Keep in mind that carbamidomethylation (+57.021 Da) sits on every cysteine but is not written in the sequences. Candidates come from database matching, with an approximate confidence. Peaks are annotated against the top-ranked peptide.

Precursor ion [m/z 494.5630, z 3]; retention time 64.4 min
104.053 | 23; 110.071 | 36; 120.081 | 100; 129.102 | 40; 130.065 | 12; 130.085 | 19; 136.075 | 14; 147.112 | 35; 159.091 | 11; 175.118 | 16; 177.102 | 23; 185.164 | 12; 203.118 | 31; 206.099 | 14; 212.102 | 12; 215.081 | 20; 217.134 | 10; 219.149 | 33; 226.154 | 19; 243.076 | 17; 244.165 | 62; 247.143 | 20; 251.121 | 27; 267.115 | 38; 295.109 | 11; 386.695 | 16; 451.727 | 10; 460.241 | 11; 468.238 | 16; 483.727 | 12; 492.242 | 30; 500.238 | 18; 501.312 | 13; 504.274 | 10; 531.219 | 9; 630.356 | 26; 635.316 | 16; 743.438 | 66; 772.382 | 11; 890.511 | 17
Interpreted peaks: y1+ +K = 147.112; y2+ +P = 244.165; y6+ = 772.382; y6++ = 386.695; y8++ +PN = 492.242; b2+ +M(ox)F = 295.109; y1-H2O+ = 129.102; y1-NH3+ = 130.085; y2-H2O+ = 226.154; y8-CH4SO++ = 460.241; y8-NH3++ = 483.727; a2+ = 267.115; PN internal = 212.102; imm(M) = 104.053; imm(H) = 110.071; imm(F) = 120.081
First choice: M(ox)FGFPNHMM(ox)LPK (prob. 75%) or M(ox)FGFPNHM(ox)MLPK (prob. 20%)
These differ only in where the modification sits.
Neutral mass: 1480.667 Da

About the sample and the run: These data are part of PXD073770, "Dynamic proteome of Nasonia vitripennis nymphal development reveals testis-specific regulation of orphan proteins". Derived from Nasonia vitripennis. Digestion protease: trypsin. Instrument used: Q Exactive HF.